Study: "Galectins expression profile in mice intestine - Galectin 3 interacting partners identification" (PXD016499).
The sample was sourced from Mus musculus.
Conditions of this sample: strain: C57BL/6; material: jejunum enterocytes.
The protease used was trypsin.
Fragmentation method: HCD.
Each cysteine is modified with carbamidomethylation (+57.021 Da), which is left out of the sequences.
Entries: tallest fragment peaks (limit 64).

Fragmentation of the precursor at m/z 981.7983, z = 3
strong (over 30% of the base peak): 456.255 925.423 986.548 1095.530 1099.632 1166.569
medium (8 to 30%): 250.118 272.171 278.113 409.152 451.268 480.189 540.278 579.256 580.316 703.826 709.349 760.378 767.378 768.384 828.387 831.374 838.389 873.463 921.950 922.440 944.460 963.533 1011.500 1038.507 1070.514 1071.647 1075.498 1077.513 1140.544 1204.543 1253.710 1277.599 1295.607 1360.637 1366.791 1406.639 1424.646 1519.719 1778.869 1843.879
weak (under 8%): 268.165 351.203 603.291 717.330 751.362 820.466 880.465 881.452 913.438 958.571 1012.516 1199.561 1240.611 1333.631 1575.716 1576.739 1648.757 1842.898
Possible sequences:
#1 NYMAVLFTHAEELEEAGLSEEEYLR, 99%
Modified residues: none
Molecular formula: C130H195N31O45S
Monoisotopic mass: 2942.3644 Da
Matched intensity: 44%
Backbone bonds with an ion: 16 of 24
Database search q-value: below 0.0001
Protein: GTPase IMAP family member GIMD1 (Gimd1, E9PW74)
Protein positions: 140-164
Observed mass: 2942.373 Da
Annotation: 451.268 is y3 | 709.349 is y5 | 838.389 is y6 | 925.423 is y7 | 1038.507 is y8 | 1095.530 is y9 | 1166.569 is y10 | 1295.607 is y11 | 1424.646 is y12 | 1333.631 is y23++ | 278.113 is b2 | 409.152 is b3 | 480.189 is b4 | 579.256 is b5 | 1077.513 is b9 | 1277.599 is b11 | 1406.639 is b12 | 703.826 is b12++ | 1519.719 is b13 | 1648.757 is b14 | 922.440 is b8-H2O | 751.362 is b13-H2O++ | 250.118 is a2
Another precursor seems to contribute: RVPFMELIIPGITNGVEM(ox)LNNMPSPR/3 at m/z 981.18, with 272.171 is y2 | 456.255 is y4 | 760.378 is b6 | 873.463 is b7 | 986.548 is b8 | 1075.498 is y9 | 1099.632 is b9 | 1204.543 is y10 | 1253.710 is b11 | 1360.637 is y12 | 1366.791 is b12 | 1575.716 is y14